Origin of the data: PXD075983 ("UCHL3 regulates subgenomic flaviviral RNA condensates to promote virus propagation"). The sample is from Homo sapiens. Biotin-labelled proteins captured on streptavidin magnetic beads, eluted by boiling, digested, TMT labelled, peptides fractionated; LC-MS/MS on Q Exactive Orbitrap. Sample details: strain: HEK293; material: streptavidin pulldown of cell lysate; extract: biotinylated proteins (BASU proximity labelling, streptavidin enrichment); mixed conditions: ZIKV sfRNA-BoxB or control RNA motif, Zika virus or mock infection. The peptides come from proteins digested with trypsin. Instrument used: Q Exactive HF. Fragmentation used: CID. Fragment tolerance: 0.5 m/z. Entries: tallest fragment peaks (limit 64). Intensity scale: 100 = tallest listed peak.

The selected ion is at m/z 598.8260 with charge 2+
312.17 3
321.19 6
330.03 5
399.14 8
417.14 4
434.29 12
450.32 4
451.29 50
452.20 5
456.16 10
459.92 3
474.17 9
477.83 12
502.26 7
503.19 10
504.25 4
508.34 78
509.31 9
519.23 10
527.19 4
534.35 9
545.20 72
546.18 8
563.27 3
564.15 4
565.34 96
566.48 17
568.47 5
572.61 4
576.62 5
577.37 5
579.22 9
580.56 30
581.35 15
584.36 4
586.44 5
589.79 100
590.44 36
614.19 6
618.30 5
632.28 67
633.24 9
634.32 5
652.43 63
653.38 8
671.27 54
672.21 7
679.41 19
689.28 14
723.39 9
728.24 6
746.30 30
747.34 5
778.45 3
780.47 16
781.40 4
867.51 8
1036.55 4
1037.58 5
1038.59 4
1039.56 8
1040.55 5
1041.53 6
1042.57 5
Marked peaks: 451.29: y1+ +K[TMTpro]; 508.34: y2+ +G; 565.34: y3+ +G; 652.43: y4+ +S; 723.39: y5+ +A; 780.47: y6+ +G; 867.51: y7+ +S; 477.83: y8++ +S; 534.35: y9++ +L; 330.03: b3+ +[Acetyl]-SLS; 417.14: b4+ +S; 474.17: b5+ +G; 545.20: b6+ +A; 632.28: b7+ +S; 689.28: b8+ +G; 746.30: b9+ +G; 312.17: b3-H2O+; 399.14: b4-H2O+; 456.16: b5-H2O+; 527.19: b6-H2O+; 614.19: b7-H2O+; 671.27: b8-H2O+; 728.24: b9-H2O+; 434.29: y1-NH3+ or y7++; 589.79: prec-H2O++; 452.20: y1+ 13C; 509.31: y2+ 13C; 546.18: b6+ 13C; 566.48: y3+ 13C; 633.24: b7+ 13C; 653.38: y4+ 13C; 672.21: b8-H2O+ 13C; 747.34: b9+ 13C; 781.40: y6+ 13C
Best match: [Acetyl]-SLSSGASGGK[TMTpro]
Estimated confidence: 99%
Modified residues: acetylation on the N-terminus and a TMTpro tag on K10; Molecular formula: C43[13C]7H86N12[15N]2O19; Calculated mass: 1195.6369 Da; Intensity explained: 77%; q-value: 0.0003; From protein: Zinc finger protein 609 (ZNF609, O15014); Protein positions: 2-11; Neutral mass: 1195.637 Da; Order taken from the database: none